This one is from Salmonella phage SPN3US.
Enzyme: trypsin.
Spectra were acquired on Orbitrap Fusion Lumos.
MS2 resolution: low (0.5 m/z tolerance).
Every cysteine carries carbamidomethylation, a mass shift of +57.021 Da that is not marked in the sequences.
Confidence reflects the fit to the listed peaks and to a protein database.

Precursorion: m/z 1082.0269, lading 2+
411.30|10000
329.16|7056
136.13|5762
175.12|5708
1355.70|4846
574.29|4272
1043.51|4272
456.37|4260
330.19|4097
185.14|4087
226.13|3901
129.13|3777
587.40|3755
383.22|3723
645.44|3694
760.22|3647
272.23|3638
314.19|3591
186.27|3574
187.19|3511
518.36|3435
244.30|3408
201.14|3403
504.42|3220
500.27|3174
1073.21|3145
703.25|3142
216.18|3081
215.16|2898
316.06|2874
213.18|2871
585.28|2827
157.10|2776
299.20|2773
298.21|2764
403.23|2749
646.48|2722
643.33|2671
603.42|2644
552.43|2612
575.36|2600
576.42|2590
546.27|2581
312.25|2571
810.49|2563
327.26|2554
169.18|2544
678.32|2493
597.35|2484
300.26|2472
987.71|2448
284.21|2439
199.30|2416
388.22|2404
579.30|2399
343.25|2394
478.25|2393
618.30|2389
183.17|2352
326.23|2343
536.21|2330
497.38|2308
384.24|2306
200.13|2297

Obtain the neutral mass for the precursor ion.
From (m/z − 1.00728) × 2 we get 2162.039 Da.

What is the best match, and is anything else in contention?
(-17.03)-QWLYAYPTNPSVSGDNLVR
Conf.: 0.99

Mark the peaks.
immonium Y 136.13; y1-H2O 157.10; y1 175.12; b2 298.21; a3 383.22; b3 411.30; a4 546.27; b4 574.29; y11^2+ 579.30; b5 645.44; y13^2+ 678.32; y14^2+ or y7 760.22; y10 1043.51; prec-H2O^2+ 1073.21; y13 1355.70

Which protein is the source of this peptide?
Uncharacterized protein (SPN3US_0169, G5DER2), residues 870 to 888.

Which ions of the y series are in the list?
y1, y10, y11 and y13.

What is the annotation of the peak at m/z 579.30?
Peak m/z 579.30 -> y11^2+: the last 11 residues (NPSVSGDNLVR), charge 2+.